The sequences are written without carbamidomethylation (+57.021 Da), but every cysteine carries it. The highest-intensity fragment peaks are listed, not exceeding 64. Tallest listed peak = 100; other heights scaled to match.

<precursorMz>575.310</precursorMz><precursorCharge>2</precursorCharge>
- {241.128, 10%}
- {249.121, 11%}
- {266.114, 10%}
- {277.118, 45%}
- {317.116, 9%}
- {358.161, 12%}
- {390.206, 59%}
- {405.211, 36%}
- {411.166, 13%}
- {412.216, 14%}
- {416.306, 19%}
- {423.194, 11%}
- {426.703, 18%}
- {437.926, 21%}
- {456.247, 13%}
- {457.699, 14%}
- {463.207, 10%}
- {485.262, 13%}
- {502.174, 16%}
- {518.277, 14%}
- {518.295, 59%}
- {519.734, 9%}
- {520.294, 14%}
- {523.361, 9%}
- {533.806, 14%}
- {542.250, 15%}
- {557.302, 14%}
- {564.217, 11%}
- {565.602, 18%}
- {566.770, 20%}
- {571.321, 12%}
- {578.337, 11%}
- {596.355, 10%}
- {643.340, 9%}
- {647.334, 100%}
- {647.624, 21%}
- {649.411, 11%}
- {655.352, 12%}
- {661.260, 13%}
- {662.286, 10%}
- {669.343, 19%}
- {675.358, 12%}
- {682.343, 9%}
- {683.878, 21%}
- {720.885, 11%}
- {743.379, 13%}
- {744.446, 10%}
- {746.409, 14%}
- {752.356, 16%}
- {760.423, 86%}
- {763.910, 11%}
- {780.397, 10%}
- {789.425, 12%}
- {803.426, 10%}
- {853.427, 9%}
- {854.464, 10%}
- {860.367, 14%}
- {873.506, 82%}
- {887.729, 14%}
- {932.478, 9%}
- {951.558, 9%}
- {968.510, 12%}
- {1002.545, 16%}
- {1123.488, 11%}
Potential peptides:
1. FEILEITRE, firm, 99%
Mods: none | Explained intensity: 41% | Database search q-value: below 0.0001 | Residues the ladder does not order: F1-E2, T7-E9
Identified fragments: {"a2": 249.121, "b2": 277.118, "b3": 390.206, "y3": 405.211, "internal EILE": 485.262, "y4": 518.295, "y5": 647.334, "y6": 760.423, "y7": 873.506}

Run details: The sample was taken from Flavobacterium johnsoniae. Experimental condition: medium: CYE medium. Enzyme: trypsin. Instrument = timsTOF Pro.